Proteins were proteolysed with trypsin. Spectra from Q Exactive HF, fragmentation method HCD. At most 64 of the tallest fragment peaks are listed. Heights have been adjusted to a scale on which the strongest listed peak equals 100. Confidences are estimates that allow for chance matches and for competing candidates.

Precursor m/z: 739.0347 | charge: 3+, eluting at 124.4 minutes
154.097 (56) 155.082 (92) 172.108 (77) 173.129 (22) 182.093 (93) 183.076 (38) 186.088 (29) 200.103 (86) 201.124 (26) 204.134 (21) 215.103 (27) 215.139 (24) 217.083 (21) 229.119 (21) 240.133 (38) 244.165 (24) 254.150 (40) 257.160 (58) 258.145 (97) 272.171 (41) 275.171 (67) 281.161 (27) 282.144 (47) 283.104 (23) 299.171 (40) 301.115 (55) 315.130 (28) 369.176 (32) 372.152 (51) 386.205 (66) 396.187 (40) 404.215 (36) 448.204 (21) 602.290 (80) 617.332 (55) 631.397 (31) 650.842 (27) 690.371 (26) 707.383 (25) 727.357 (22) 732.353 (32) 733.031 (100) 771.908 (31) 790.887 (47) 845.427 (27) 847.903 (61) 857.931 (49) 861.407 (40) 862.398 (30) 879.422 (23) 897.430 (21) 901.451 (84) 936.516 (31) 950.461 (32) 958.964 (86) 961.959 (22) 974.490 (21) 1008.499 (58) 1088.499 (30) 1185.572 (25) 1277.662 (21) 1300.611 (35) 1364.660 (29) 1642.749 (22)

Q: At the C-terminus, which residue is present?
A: K = lysine.

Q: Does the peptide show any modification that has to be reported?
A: The answer is no.

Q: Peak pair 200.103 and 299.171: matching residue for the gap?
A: Observed 99.068, residue mass 99.068, matched to valine (V).

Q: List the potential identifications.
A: QAVDSGDEIGRELLDNVEQK
Reliability: very strong, 99%

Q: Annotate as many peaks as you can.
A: 172.108: a2 | 182.093: b2-H2O | 183.076: b2-NH3 | 200.103: b2 | 201.124: internal LD-CO | 215.103: internal VD | 229.119: internal LD | 257.160: y2-H2O | 258.145: y2-NH3 | 275.171: y2 | 281.161: b3-H2O | 282.144: b3-NH3 | 299.171: b3 | 386.205: y3-H2O | 396.187: b4-H2O | 404.215: y3 | 617.332: y5 | 650.842: y11++ | 707.383: y12++ | 732.353: y6 | 733.031: prec-H2O+++ | 771.908: y13++ | 790.887: b15-H2O++ | 845.427: y7 | 847.903: b16-H2O++ | 857.931: y15++ | 897.430: b17-H2O++ | 901.451: y16++ | 950.461: y17-NH3++ | 958.964: y17++ | 961.959: b18-H2O++ | 1008.499: y18++

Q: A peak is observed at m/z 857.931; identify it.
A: The peak at m/z 857.931 is assigned to y15++, which represents the last 15 residues (GDEIGRELLDNVEQK), charge 2+.

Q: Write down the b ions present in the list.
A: b2 and b3.

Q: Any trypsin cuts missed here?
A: 1 (after R11).